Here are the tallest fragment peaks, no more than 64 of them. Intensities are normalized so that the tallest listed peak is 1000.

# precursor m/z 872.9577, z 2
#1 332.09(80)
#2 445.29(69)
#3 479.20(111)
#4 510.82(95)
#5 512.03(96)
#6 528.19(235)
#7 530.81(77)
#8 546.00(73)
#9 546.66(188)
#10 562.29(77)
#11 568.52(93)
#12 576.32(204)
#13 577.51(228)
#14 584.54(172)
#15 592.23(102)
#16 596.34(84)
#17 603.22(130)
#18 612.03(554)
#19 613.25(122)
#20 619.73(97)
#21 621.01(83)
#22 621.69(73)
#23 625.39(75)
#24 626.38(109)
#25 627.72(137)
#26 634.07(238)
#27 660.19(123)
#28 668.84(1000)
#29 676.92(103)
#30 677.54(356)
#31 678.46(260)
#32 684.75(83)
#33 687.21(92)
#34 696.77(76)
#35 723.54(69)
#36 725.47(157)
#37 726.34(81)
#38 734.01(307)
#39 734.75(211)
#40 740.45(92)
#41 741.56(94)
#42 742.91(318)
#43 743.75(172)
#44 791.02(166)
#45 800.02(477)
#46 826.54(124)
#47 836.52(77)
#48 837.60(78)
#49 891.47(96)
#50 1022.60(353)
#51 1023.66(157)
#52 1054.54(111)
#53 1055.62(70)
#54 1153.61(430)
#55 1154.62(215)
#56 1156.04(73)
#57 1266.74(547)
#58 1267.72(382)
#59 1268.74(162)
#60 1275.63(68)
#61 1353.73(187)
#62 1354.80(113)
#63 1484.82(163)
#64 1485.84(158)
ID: VSGLLRNNPAMLSMIE
Confidence: confident, 99%
Alternatives: nothing close
Modifications: none | Chemical formula: C74H129N21O23S2 | Theoretical neutral mass: 1743.9012 Da | Share of listed intensity explained: 42% | Backbone bonds with an ion: 9 of 15 | From protein: Putative nucleosome assembly protein C2D10.11C (SPBC2D10.11c, P78920) | Protein positions: 55-70 | Neutral mass: 1743.901 Da | Order not fixed by the main ion series: V1-L5, P9-A10, I15-E16
Fragment assignments: 479.20 = y4; 512.03 = b10++; 577.51 = b11++; 592.23 = y5; 626.38 = b6; 634.07 = b12++; 677.54 = b13++; 740.45 = b7; 742.91 = b14++; 826.54 = a8; 836.52 = b8-H2O; 837.60 = b8-NH3; 891.47 = y8; 1022.60 = b10; 1023.66 = b10 iso1; 1153.61 = b11; 1154.62 = b11 iso1; 1266.74 = b12; 1267.72 = b12 iso1; 1275.63 = y11; 1353.73 = b13; 1354.80 = b13 iso1; 1484.82 = b14; 1485.84 = b14 iso1

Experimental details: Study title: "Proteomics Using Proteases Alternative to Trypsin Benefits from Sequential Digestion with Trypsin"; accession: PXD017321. In terms of species, the sample is from Schizosaccharomyces pombe OY26. Sample conditions: strain: oy26; material: whole cell lysate; extract: in-gel digest with GluC. The protein sample was treated with Glu-C for digestion. Measured on LTQ Orbitrap Elite (CID). MS2 resolution: low (0.5 m/z tolerance).